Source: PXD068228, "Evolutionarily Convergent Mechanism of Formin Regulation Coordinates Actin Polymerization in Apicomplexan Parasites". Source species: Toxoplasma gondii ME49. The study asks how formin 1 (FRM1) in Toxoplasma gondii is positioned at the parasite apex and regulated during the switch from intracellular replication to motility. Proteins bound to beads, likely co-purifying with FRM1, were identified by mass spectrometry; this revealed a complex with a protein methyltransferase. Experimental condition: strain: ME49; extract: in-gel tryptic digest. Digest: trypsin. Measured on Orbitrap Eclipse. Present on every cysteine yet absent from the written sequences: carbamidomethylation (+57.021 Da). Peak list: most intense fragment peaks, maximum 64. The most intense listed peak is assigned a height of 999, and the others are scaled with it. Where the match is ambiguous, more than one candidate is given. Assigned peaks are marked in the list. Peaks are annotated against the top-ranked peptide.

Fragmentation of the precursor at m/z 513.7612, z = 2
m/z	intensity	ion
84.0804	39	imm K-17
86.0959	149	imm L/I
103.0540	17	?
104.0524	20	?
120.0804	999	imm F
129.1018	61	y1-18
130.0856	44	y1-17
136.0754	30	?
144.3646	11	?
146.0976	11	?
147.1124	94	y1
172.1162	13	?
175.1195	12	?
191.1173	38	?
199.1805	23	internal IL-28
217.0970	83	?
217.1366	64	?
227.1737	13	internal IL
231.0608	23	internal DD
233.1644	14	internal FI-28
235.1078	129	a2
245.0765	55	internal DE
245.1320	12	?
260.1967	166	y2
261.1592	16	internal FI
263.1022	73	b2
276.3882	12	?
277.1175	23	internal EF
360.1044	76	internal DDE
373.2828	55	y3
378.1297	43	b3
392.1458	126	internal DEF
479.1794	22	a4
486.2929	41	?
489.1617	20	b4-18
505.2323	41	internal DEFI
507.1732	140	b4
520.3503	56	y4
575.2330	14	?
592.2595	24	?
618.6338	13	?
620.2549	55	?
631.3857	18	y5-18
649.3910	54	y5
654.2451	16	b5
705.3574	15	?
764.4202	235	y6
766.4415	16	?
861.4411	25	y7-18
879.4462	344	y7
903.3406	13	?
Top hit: FDDEFILK
Estimated probability: 99%
Modified residues: none
Chemical formula: C49H71N9O15
Intensity explained: 86%
Protein match: WW domain binding protein 11 (TGME49_270710, S8EYD9)
Organism: Toxoplasma gondii
Stretches of unproven order: none